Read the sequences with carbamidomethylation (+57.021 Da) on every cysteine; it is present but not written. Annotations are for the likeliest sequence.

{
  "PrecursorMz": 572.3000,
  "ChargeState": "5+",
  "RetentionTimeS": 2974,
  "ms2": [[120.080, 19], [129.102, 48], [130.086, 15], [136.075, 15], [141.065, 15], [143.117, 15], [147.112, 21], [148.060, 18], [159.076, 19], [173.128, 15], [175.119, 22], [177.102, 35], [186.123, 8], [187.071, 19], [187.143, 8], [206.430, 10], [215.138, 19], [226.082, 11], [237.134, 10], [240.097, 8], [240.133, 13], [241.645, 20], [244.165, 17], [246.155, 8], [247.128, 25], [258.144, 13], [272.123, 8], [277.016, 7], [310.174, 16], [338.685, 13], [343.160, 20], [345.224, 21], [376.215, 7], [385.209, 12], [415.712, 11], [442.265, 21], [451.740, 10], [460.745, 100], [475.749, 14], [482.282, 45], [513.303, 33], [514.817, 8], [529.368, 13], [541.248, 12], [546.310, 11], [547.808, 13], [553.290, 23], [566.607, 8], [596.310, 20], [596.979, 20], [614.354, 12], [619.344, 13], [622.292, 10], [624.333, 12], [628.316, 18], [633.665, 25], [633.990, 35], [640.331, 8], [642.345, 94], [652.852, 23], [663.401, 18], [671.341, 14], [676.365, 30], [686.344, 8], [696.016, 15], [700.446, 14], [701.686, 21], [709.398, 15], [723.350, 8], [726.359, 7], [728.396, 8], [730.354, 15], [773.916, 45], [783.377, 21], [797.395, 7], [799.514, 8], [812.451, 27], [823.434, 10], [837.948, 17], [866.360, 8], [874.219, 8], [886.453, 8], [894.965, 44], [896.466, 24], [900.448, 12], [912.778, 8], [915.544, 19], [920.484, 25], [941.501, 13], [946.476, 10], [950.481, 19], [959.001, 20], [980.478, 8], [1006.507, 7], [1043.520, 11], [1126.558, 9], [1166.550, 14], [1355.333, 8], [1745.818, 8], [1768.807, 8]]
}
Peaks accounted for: y8(2+) 460.745, b6 642.345, y13(2+) 773.916, y4 482.282, y15(2+) 894.965, b5 513.303, y6 676.365, b8 812.451, y8 920.484, y11(2+) 652.852, y1 175.119, y3 345.224, b4 442.265, y18(3+) 701.686, y15(3+) 596.979, y16(2+) 959.001, y4(2+) 241.645, y10(2+) 596.310, int GE-CO 159.076, imm(F) 120.080, y16-NH3(2+) 950.481, int GE 187.071, y14(2+) 837.948, y5(2+) 310.174, y12(2+) 709.398, y6(2+) 338.685, b2 258.144, y5 619.344, b9 941.501, b2-H2O 240.133, b6-H2O 624.333, int EIAA 385.209, a6 614.354, y18-NH3(2+) 1043.520, int HV 237.134, y7 823.434, y2 246.155, int AAE 272.123, y15-NH3(2+) 886.453
Best candidate: KEIAAELGEQNQELIRDPFGHHVAR - 0.99
Modifications: none; Calculated mass: 2856.4631 Da; Explained intensity: 52%; From protein: Nucleolar protein 9 (NOP9, Q86U38); Residues: 578-602; Neutral mass: 2856.464 Da; Stretches of unproven order: K1-E2, I3-A4, R16-D17

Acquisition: This one is from Homo sapiens. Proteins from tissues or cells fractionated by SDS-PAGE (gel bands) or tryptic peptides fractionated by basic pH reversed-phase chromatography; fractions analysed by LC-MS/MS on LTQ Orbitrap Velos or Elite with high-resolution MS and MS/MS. Cleavage enzyme: trypsin. Peptide fragmentation: HCD.